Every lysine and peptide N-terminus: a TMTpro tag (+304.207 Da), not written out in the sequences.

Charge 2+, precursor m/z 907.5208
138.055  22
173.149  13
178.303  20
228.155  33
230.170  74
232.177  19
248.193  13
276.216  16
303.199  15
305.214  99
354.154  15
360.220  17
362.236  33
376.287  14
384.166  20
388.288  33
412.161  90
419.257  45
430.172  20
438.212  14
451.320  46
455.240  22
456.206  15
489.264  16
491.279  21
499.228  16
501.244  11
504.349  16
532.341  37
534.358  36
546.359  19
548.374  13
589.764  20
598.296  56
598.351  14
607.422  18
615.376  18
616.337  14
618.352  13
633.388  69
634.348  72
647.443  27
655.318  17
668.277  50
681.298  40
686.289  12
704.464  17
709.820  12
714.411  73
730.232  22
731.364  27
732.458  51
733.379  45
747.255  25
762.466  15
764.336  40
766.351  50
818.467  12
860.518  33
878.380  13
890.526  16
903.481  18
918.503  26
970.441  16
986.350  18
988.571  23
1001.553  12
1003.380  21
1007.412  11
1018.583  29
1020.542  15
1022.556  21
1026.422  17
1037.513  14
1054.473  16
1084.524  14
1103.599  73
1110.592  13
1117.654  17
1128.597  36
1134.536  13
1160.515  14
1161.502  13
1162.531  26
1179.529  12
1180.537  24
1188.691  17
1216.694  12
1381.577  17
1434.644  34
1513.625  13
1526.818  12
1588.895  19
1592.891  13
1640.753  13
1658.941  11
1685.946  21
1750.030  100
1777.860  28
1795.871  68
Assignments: 305.214: intact tag, 419.257: b1+, 451.320: y1+, 504.349: a2+, 532.341: b2+, 534.358: y2-CH4SO+, 598.351: y2+, 615.376: b3-H2O+, 633.388: b3+, 647.443: y3-CH4SO+, 704.464: a4+, 732.458: b4+, 762.466: y4-CH4SO+, 860.518: b5+, 890.526: y5-CH4SO+, 988.571: b6+, 1018.583: y6-CH4SO+, 1103.599: b7+, 1117.654: y7-CH4SO+, 1188.691: a8+, 1216.694: b8+
Top hit: NLTVQQDIM[Oxidation]K
ID confidence: very strong
Elemental formula: C66[13C]14H138N16[15N]4O24S
Precursor mass error: +0.3 ppm
Share of listed intensity explained: 26%
Measured neutral mass: 1813.027 Da
Stretches of unproven order: none

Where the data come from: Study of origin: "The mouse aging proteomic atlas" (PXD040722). Organism of origin: Mus musculus. Recorded for this sample: strain: C57BL/6J; genotype: wild type; mixed in run: ages 6, 15, 24 and 30 months. Proteolysis: trypsin. For these measurements the instrument was Orbitrap Fusion Lumos.